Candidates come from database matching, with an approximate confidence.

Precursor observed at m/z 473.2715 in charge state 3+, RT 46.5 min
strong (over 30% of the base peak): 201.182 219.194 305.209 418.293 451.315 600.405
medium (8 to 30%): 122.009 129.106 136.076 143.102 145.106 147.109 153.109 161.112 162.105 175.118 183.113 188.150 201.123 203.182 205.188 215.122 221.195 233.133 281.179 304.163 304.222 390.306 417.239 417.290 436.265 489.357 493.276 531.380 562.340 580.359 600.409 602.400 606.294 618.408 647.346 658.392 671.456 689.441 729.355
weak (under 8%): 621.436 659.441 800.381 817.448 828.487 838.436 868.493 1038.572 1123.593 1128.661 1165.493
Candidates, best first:
- [iTRAQ8plex]-ILSAC[Methylthio]EK[iTRAQ8plex] (prob. 0.99)
Formula: C47[13C]14H108N14[15N]2O17S2
Cleavages seen: 6 of 6
Observed mass: 1416.793 Da
Peaks accounted for: y1 = 451.315, b1 = 418.293, b3-H2O = 600.405, intact tag = 305.209, b2 = 531.380, y2 = 580.359, y3 = 729.355, b3 = 618.408, a1 = 390.306, y2-H2O = 562.340, LS-H2O internal = 183.113, LS internal = 201.123, b4 = 689.441, y4 = 800.381, b5 = 838.436

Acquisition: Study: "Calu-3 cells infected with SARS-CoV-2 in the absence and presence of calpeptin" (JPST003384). Origin (species): Homo sapiens. The sample: strain: Calu-3; material: cells. The peptides result from digestion with trypsin. Spectrometer: TripleTOF 5600.